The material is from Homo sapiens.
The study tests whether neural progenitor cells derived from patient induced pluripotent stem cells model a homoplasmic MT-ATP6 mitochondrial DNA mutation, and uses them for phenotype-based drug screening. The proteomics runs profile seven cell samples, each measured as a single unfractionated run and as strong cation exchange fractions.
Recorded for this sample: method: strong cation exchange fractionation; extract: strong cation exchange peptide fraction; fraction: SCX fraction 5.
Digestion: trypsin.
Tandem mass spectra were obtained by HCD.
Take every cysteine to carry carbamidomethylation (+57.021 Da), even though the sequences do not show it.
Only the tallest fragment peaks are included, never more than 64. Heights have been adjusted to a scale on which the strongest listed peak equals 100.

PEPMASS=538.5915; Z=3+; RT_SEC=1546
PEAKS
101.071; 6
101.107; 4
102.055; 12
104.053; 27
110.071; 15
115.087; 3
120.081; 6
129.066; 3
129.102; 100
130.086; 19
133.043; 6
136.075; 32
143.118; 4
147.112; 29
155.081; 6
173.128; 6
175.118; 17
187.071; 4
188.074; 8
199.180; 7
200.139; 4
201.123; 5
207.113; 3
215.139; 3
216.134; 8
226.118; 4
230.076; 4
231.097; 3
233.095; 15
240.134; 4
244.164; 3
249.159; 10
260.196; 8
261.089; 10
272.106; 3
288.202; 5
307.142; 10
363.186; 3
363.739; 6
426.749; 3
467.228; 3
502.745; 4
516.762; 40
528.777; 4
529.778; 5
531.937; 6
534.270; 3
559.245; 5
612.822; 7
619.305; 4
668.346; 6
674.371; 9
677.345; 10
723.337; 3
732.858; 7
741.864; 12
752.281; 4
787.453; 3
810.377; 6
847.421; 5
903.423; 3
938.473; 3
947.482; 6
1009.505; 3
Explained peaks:
y1: 147.112
y2: 307.142
y4: 534.270
y6: 810.377
y7: 938.473
y8: 1009.505
y10++: 612.822
y11++: 677.345
y12++: 741.864
b2: 261.089
y1-H2O: 129.102
y1-NH3: 130.086
y12-H2O++: 732.858
b8-H2O++: 467.228
a2: 233.095
imm. K: 101.107
imm. E: 102.055
imm. M: 104.053
imm. F: 120.081
imm. C(cam): 133.043
Sequence: MEESKAKFENLCK
Conf.: 0.99
Modified residues: only the fixed ones | Molecular formula: C68H112N18O23S2 | Precursor error: -3.9 ppm | Bonds covered: 9 of 12 | Protein's organism: Homo sapiens | Residues whose order the peaks leave open: S4-K5, F8-E9, N10-L11